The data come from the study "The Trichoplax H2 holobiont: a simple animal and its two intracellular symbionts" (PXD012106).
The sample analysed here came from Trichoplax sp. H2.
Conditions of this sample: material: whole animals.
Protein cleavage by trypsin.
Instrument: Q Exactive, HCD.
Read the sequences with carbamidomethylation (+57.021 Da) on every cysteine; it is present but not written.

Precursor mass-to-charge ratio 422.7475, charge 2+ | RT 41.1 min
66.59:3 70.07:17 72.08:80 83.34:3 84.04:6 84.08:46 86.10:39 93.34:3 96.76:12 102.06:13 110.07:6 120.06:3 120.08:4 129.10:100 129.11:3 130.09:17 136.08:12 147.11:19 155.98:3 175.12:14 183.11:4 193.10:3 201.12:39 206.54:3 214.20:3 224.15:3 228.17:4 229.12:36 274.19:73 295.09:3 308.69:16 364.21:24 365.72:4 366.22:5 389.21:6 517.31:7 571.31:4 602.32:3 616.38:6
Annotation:
72.08	V immonium
84.04	E-H2O immonium
84.08	K-NH3 immonium
102.06	E immonium
129.11	R immonium
175.12	y1
201.12	a2
228.17	internal VK
229.12	b2
274.19	y2
308.69	y5 2+
364.21	y6-H2O 2+
389.21	y3
517.31	y4
571.31	b5
616.38	y5
Candidate: VEVKDVR
Est. probability: 98%
Mass error: -1.1 ppm
Matched intensity: 58%
Backbone bonds with an ion: 5 of 6
Precursor neutral mass: 843.480 Da
Order not fixed by the main ion series: V1-E2